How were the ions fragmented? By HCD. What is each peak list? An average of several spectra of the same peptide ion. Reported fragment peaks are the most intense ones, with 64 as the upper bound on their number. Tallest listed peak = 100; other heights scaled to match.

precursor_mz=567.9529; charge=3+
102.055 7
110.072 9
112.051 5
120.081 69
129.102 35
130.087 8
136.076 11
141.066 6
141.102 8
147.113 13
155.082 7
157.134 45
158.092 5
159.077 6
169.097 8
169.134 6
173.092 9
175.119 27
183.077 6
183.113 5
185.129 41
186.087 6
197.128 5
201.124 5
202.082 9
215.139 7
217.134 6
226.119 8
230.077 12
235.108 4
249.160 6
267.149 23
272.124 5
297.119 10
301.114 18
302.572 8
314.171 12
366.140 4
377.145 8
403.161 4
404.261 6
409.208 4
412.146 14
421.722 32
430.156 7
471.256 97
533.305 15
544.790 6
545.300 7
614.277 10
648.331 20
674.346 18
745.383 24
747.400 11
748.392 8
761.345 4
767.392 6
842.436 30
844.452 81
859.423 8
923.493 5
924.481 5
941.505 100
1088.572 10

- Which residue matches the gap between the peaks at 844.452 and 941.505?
  The interval measures 97.053 and matches proline (P), residue mass 97.053.

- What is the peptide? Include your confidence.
  - LAEANDFPPVDETKR [99%]

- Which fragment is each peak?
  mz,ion
102.055,imm. E
120.081,imm. F
157.134,a2
158.092,y1-NH3
169.134,internal PV-CO
175.119,y1
185.129,b2
186.087,internal AN
197.128,internal PV
202.082,internal ND-CO
230.077,internal ND
272.124,internal AEA
301.114,internal AND
314.171,b3
377.145,internal NDF
404.261,y3
409.208,internal PPVD
430.156,internal EAND
471.256,y8(2+)
533.305,y4
544.790,y9(2+)
545.300,y9(2+) isotope
614.277,b6
648.331,y5
747.400,y6
748.392,y6 isotope
761.345,b7
844.452,y7
923.493,y8-H2O
924.481,y8-NH3
941.505,y8
1088.572,y9

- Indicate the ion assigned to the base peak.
  That's y8 at m/z 941.505, in other words the last 8 residues (PPVDETKR), charge 1+.